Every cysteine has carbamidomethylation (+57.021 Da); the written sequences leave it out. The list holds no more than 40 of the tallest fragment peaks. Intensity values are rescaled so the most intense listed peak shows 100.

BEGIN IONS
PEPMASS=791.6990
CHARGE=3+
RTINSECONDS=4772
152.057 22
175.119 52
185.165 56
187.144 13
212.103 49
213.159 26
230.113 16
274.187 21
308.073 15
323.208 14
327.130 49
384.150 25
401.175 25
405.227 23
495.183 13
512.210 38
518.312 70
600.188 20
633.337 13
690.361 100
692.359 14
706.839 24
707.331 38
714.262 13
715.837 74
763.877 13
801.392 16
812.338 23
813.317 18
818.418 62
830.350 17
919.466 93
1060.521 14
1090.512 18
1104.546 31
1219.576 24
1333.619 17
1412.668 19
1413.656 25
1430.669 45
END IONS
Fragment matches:
m/z 175.119: y1
m/z 185.165: a2
m/z 212.103: PN internal
m/z 213.159: b2
m/z 230.113: QT internal
m/z 274.187: y2
m/z 327.130: PND internal
m/z 384.150: PNDG internal
m/z 405.227: y3
m/z 512.210: PNDGQ internal
m/z 518.312: y4
m/z 633.337: y5
m/z 690.361: y6
m/z 706.839: y13-H2O++
m/z 707.331: y13-NH3++
m/z 715.837: y13++
m/z 801.392: y7-NH3
m/z 812.338: b8-H2O
m/z 818.418: y7
m/z 830.350: b8
m/z 919.466: y8
m/z 1104.546: y10
m/z 1219.576: y11
m/z 1333.619: y12
m/z 1412.668: y13-H2O
m/z 1430.669: y13
Leading candidate: IVDDDGNTLPNDGQTQGDLMVR
ID confidence: strong, 90%
Modifications: none; Elemental formula: C96H157N29O39S; Monoisotopic mass: 2372.0914 Da; Precursor error: -6.8 ppm; Explained intensity: 81%; Precursor neutral mass: 2372.075 Da

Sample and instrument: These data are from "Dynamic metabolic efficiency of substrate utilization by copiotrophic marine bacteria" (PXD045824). The study covers Alteromonas macleodii and Ruegeria pomeroyi DSS-3. Sample conditions: strain: DSS-3; material: cells; medium: glucose + acetate. The digesting enzyme was trypsin. Source instrument: Orbitrap Fusion.